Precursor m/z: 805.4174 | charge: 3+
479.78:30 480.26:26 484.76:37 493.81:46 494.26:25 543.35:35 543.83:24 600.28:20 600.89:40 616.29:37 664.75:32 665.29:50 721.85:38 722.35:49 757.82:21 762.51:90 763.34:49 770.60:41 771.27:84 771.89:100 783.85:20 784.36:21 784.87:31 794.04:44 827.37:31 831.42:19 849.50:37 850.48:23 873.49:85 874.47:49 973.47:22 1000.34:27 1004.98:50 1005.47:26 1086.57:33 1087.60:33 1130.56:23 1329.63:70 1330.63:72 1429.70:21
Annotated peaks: 493.81 [b6²⁺]; 543.35 [b7²⁺]; 543.83 [y9²⁺]; 600.28 [b8²⁺ or y10-NH3²⁺]; 616.29 [y5]; 664.75 [b9²⁺]; 722.35 [b10²⁺]; 762.51 [b4]; 763.34 [b4 isotope]; 771.89 [b11²⁺]; 783.85 [y13²⁺]; 784.36 [y6-H2O]; 827.37 [y14²⁺]; 831.42 [b5-H2O]; 849.50 [b5]; 850.48 [b5 isotope]; 873.49 [y7]; 874.47 [y7 isotope]; 1000.34 [b15²⁺]; 1086.57 [y9]; 1329.63 [y11]; 1330.63 [y11 isotope]
First choice: [TMTpro]-QTVESHVNENVAWAEQLR [0.99]
Modified residues: a TMTpro tag on the N-terminus
Elemental formula: C98[13C]7H165N29[15N]2O34
Precursor mass error: -0.3 ppm
Cleavages seen: 9 of 17
Taxon: Streptomyces formicae
Neutral mass: 2413.230 Da
Residues whose order the peaks leave open: Q1-E4, N8-E9, A12-W13, A14-E15, Q16-R18

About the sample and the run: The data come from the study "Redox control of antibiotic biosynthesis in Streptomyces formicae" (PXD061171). Sample source (organism): Streptomyces formicae. The digesting enzyme was trypsin. The fragmentation method was CID, and the measurements were made on Orbitrap Eclipse. Fragment masses are of low resolution, good to about 0.5 m/z.